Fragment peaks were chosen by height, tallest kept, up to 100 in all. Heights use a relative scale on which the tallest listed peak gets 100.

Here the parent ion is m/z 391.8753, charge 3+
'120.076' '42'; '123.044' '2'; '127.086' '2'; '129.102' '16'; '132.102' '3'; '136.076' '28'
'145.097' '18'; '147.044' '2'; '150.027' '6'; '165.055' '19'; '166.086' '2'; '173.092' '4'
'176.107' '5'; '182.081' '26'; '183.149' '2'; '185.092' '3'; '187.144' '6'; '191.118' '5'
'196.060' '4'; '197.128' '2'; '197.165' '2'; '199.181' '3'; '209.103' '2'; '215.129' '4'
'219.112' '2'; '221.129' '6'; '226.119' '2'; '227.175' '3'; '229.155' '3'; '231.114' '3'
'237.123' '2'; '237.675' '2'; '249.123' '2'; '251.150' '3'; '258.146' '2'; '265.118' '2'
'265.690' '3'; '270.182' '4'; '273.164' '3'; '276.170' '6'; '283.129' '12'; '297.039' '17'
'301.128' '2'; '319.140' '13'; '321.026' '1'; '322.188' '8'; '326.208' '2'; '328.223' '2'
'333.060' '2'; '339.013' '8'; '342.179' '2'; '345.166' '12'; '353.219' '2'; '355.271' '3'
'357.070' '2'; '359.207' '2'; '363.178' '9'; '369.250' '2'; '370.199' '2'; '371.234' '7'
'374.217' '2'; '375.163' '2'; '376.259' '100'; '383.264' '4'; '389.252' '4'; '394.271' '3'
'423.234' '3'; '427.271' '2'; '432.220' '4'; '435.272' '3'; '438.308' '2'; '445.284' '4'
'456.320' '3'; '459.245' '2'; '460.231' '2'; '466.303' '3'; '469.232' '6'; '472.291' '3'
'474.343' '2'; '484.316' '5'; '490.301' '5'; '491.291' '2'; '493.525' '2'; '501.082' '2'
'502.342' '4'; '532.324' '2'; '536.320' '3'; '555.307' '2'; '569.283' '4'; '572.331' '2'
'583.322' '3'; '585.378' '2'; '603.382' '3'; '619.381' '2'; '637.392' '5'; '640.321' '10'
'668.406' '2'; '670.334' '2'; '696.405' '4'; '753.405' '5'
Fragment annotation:
m/z 182.081: y1 +Y
m/z 319.140: y2 +H
m/z 432.220: y3 +I
m/z 569.283: y4 +H
m/z 640.321: y5 +A
m/z 753.405: y6 +L
m/z 173.092: b2 +TA
m/z 301.128: y2-H2O
m/z 145.097: a2
m/z 136.076: imm Y
Possible peptides:
- TAFTLAHIHY: very high
PTMs: none; Molecular formula: C56H80N14O14; Calculated mass: 1172.5978 Da; Bond coverage: 7 of 9; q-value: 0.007; From protein: Ethanolaminephosphotransferase 1 (SELENOI, Q9C0D9); Location: 352-361; Protein's organism: Homo sapiens; Order not shown by the fragments: T1-A2, F3-T4

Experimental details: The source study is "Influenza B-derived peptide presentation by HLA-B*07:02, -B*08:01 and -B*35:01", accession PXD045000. Organism of origin: Homo sapiens. Conditions of this sample: strain: C1R.B*35:01; material: B-lymphoblastoid cells; genotype: transfected with HLA-B*35:01; treatment: uninfected; extract: HLA class I peptides immunopurified with W6/32 antibody; fraction: pool 3. Prep note: protease digestion skipped. These spectra were measured on Q Exactive.